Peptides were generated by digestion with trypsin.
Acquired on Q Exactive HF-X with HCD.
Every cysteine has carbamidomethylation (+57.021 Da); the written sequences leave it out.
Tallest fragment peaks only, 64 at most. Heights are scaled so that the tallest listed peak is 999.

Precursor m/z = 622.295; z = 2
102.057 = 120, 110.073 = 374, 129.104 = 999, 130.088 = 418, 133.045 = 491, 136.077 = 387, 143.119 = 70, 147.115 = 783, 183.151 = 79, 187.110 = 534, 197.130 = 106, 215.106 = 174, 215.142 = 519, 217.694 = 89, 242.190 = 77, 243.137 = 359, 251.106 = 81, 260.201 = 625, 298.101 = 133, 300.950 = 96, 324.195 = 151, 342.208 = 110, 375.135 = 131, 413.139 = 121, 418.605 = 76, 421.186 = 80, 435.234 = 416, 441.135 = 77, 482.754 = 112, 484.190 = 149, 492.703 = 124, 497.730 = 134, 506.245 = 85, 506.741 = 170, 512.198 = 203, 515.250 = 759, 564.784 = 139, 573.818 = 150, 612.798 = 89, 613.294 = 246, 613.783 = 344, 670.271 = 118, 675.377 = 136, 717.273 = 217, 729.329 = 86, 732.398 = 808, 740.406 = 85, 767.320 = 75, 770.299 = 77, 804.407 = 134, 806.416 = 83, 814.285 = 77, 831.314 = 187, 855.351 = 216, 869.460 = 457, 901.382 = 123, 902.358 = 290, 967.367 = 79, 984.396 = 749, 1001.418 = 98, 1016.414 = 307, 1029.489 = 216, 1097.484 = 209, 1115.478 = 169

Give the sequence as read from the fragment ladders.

The precursor is at m/z 622.295, its charge is 2+, and its neutral mass is 1242.575 Da.

The y series is read from the C-terminus and starts from water plus a proton (19.018):
y1 147.115: +128.097 = K
y2 260.201: +113.086 = L/I
y ion 675.377: +415.176 = an unread stretch
y ion 732.398: +57.021 = G
y ion 869.460: +137.062 = H
y ion 1029.489: +160.029 = C(+57.02)
Gap between the last y ion and the whole peptide (MH+): 214.09 = possibly D + V

The b-ion series, read from the N-terminus, with a start of 1.007 (one proton):
b2 215.106: +214.099 = possibly D + V
b3 375.135: +160.029 = C(+57.02)
b4 512.198: +137.063 = H
b6 670.271: +158.073 = possibly A + S, or G + T
b8 855.351: +185.080 = possibly A + N, or G + Q
b9 984.396: +129.045 = E
b10 1097.484: +113.088 = L/I
The whole peptide (MH+ - H2O) lies 128.09 above the last b ion, matching K

Across the two ladders, b 670.271 to the complement of y 675.377: 101.06 = T

What the steps support is <gap 214.099>CHGT<gap 185.080>ELK; they leave the rest open. Any L could be I.

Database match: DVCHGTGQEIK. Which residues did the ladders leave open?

214.099: DV, 214.095 by calculation
185.080: GQ, 185.080 by calculation
Calculated mass 1242.566 Da; observed 1242.575 Da.

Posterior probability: 90%
Peak annotations: 147.115 y1, 260.201 y2, 675.377 y6, 732.398 y7, 869.460 y8, 435.234 y8^2, 1029.489 y9, 515.250 y9^2, 564.784 y10^2, 215.106 b2, 375.135 b3, 512.198 b4, 670.271 b6, 855.351 b8, 984.396 b9, 492.703 b9^2, 1097.484 b10, 129.104 y1-18, 130.088 y1-17, 242.190 y2-18, 506.245 y9-18^2, 506.741 y9-17^2, 967.367 b9-17, 484.190 b9-17^2, 187.110 a2, 613.294 precursor-18^2, 613.783 precursor-17^2, 215.142 internal EI-28, 243.137 internal EI, 298.101 internal CH, 102.057 immonium E, 110.073 immonium H, 133.045 immonium C(cam)